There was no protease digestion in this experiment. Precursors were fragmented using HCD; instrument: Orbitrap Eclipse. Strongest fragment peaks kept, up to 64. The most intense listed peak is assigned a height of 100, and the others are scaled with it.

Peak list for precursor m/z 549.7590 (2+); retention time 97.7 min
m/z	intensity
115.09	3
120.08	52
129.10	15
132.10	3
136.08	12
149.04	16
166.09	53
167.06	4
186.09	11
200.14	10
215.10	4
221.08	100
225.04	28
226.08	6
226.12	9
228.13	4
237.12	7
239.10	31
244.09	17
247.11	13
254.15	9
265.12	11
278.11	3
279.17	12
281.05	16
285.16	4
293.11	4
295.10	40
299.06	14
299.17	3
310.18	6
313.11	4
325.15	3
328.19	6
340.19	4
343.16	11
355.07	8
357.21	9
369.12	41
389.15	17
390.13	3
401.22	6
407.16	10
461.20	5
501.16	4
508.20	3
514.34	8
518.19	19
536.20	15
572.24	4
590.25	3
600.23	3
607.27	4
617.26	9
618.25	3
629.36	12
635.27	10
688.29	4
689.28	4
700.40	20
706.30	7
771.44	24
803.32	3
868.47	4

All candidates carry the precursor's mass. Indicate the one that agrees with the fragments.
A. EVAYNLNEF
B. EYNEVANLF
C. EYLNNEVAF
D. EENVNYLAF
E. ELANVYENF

Candidate B.

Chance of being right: 99%
Matched peaks: 166.09 [y1], 279.17 [y2], 293.11 [b2], 407.16 [b3], 536.20 [b4], 635.27 [b5], 706.30 [b6], 389.15 [b3-18], 390.13 [b3-17], 518.19 [b4-18], 617.26 [b5-18], 688.29 [b6-18], 689.28 [b6-17], 803.32 [b7-17], 265.12 [a2], 508.20 [a4], 607.27 [a5], 285.16 [int. VAN], 299.17 [int. ANL], 325.15 [int. NEV-18], 343.16 [int. NEV], 120.08 [imm(F)], 136.08 [imm(Y)]